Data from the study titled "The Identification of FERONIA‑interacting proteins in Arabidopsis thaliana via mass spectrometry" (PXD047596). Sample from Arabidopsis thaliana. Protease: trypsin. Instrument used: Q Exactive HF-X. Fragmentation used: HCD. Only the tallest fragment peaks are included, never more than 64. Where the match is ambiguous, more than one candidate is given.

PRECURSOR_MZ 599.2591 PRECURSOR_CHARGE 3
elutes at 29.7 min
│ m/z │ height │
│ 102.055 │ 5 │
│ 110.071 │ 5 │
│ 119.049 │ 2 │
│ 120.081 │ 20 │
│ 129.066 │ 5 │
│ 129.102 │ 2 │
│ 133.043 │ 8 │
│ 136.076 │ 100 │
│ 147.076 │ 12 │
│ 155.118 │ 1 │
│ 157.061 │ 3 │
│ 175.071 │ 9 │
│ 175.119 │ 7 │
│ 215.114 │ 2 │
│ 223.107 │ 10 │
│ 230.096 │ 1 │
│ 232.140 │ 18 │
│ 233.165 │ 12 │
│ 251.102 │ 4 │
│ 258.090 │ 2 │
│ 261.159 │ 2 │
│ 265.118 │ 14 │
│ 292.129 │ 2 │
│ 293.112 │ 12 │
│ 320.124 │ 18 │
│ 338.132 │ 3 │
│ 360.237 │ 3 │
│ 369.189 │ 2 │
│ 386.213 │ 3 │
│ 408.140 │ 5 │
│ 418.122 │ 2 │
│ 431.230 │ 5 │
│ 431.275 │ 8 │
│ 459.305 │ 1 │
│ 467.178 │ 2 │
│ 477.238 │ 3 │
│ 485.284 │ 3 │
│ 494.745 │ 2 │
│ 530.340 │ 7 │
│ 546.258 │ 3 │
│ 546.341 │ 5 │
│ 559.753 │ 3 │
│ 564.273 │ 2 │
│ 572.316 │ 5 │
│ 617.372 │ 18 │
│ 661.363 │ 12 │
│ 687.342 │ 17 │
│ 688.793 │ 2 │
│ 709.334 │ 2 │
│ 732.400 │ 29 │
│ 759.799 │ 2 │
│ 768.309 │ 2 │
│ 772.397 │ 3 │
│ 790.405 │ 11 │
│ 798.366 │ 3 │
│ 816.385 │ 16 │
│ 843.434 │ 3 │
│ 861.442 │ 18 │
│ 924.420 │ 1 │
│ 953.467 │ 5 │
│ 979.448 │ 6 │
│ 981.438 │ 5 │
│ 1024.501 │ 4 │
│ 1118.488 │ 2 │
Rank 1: FLC[Carbamidomethyl]PC[Carbamidomethyl]HGSQYN[Deamidated]AQGR
Match probability: 98%
Runners-up: none found
Modifications: carbamidomethylation on C3, carbamidomethylation on C5 and deamidation on N11; Intensity explained: 44%; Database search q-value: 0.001; Precursor neutral mass: 1794.755 Da; Order taken from the database: F1-L2, C3-C5, S8-Q9, A12-Q13
Assignments: 110.071 imm(H), 120.081 imm(F), 133.043 imm(C(cam)), 136.076 imm(Y), 175.119 y1, 215.114 y2-NH3, 230.096 internal-C[Carbamidomethyl]P-CO, 232.140 y2, 233.165 a2, 258.090 internal-C[Carbamidomethyl]P, 261.159 b2, 265.118 y5-NH3^2, 292.129 internal-QY, 418.122 internal-C[Carbamidomethyl]PC[Carbamidomethyl], 431.230 y4, 546.258 y5, 559.753 y10^2, 709.334 y6, 759.799 y13-NH3^2, 768.309 y13^2, 924.420 y8, 981.438 y9, 1118.488 y10